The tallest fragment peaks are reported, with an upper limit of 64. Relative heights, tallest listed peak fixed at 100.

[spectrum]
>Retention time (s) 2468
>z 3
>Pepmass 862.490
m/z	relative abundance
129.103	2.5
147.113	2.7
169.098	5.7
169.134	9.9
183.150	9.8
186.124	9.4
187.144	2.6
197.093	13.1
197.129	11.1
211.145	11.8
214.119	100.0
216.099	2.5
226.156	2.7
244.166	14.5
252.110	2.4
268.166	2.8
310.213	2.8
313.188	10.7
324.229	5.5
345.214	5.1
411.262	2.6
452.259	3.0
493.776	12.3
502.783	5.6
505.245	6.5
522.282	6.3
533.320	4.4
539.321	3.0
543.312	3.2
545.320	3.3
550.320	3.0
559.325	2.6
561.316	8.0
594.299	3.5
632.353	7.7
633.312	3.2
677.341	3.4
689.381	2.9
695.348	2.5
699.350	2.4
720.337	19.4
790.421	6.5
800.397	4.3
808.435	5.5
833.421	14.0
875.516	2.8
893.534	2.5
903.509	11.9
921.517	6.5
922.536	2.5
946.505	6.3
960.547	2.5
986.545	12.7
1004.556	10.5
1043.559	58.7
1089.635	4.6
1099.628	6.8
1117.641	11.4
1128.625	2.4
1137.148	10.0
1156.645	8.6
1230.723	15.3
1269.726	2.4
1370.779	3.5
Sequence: VNVPVIGGHAGK[+86.0368]TIIPLISQC[+57.0215]TPK
Confidence: 0.85
Elemental formula: C116H197N31O33S
Theoretical neutral mass: 2584.4411 Da
Share of listed intensity explained: 68%
Cleavages seen: 13 of 23
Measured neutral mass: 2584.448 Da
Residues whose order the peaks leave open: V1-N2, P4-K12, S19-Q20
What each peak is:
mz,ion
129.103,y1-H2O
147.113,y1
169.134,VP-CO internal
183.150,IP-CO internal
186.124,a2
197.093,b2-NH3
197.129,VP internal
211.145,IP internal
214.119,b2
216.099,SQ internal
226.156,y2-H2O
244.166,y2
252.110,GGH internal
310.213,PVI internal
313.188,b3
324.229,IIP internal
345.214,y3
411.262,PLIS internal
505.245,y4
522.282,y9^2
539.321,PLISQ internal
561.316,PVIGGH internal
699.350,PLISQC[+57.0215] internal
720.337,y6
833.421,y7
946.505,y8
1043.559,y9
1128.625,y21-NH3^2
1137.148,y21^2
1156.645,y10
1269.726,y11
1370.779,y12

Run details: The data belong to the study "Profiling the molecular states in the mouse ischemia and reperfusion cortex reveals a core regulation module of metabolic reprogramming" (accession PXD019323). Sample source (organism): Mus musculus. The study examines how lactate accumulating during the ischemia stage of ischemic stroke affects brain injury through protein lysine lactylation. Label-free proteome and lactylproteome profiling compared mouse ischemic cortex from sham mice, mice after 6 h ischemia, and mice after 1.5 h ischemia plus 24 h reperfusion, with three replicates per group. Proteolysis was carried out with trypsin. Acquisition details: instrument Q Exactive Plus, fragmentation HCD.